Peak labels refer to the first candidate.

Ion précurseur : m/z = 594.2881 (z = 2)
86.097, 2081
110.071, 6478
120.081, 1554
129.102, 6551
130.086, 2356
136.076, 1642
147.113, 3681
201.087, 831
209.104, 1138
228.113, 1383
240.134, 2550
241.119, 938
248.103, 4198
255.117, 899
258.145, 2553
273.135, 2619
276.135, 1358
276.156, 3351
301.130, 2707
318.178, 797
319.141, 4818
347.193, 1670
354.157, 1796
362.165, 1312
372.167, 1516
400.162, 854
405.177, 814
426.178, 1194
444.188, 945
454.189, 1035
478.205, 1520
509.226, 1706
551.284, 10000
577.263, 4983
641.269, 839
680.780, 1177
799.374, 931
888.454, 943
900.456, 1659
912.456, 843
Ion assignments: no ion series assigned
Peptide matches: no peptide assigned
Precursor neutral mass: 1186.562 Da

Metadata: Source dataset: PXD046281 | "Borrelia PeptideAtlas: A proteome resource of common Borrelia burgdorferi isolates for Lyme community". Sample source (organism): Borreliella burgdorferi. Recorded for this sample: run type: fraction series; strain: B31-5A4; extract: total proteome, high pH reversed-phase fractionation; fraction: fraction 1.